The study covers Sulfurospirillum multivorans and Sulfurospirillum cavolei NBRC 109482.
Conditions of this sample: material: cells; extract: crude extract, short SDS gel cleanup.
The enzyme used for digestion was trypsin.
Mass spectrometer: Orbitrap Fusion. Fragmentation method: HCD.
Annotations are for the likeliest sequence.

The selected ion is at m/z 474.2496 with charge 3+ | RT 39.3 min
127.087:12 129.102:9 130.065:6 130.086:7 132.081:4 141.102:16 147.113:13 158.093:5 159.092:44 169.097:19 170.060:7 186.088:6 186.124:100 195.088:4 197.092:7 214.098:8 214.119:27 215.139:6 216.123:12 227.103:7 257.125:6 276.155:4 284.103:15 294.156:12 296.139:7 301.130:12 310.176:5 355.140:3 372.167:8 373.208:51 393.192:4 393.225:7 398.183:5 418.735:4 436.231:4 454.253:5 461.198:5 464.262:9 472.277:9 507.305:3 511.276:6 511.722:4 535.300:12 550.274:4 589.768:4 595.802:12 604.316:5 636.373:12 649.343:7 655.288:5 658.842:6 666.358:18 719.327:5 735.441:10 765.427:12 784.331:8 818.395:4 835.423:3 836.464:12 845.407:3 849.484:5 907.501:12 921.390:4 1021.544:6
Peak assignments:
ion	m/z
y_1	147.113
y_2	276.155
y_3	373.208
y_4	472.277
y_6	666.358
y_7	765.427
y_8	836.464
y_8++	418.735
y_9	907.501
y_9++	454.253
y_10	1021.544
y_10++	511.276
y_11++	604.316
b_2	214.119
y_1-H2O	129.102
y_1-NH3	130.086
y_11-NH3++	595.802
b_2-NH3	197.092
a_2	186.124
internal-NA-CO	158.093
internal-NA	186.088
internal-GH	195.088
internal-PE	227.103
internal-NAA	257.125
internal-VGH	294.156
internal-WN	301.130
internal-WNA	372.167
internal-VGHV	393.225
W immonium	159.092
Rank 1: NVWNAAVGHVPEK
Assignment confidence: 99%
Chemical formula: C64H97N19O18
Share of listed intensity explained: 64%
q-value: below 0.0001
Measured neutral mass: 1419.727 Da
Apparently also in the isolation window: IEGVTHEFDSMR, 3+, precursor 474.22. Ions: y_3 393.192, y_5 655.288, y_6 784.331, y_7 921.390